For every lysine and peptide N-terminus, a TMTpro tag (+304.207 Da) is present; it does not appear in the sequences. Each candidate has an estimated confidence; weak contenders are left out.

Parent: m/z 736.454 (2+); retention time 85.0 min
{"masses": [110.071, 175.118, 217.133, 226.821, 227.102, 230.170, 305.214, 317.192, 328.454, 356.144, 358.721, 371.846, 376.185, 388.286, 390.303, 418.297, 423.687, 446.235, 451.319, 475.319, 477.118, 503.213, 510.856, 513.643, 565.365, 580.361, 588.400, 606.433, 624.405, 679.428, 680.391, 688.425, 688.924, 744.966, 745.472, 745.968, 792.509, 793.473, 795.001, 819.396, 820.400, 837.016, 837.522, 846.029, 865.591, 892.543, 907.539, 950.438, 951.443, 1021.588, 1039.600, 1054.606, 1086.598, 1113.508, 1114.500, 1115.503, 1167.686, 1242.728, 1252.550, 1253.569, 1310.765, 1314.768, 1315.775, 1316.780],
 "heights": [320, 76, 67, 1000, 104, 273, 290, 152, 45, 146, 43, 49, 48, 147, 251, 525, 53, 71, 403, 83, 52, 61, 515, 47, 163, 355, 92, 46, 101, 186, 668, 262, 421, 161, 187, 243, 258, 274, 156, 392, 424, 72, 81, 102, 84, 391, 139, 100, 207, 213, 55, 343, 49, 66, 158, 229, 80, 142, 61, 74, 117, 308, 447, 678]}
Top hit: IFDLVEK
Probability correct: 99%
Modifications: only the fixed ones
Calculated mass: 1470.8943 Da
Matched intensity: 34%
Cleavages seen: 6 of 6
Observed mass: 1470.893 Da
Residues whose order the peaks leave open: none
Labelled peaks:
  451.319 y1
  580.361 y2
  679.428 y3
  792.509 y4
  907.539 y5
  1054.606 y6
  418.297 b1
  565.365 b2
  680.391 b3
  793.473 b4
  892.543 b5
  1021.588 b6
  390.303 a1
  376.185 FDL internal
  305.214 whole tag

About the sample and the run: Proteins were proteolysed with trypsin. The experiment used Orbitrap Fusion Lumos as its mass spectrometer.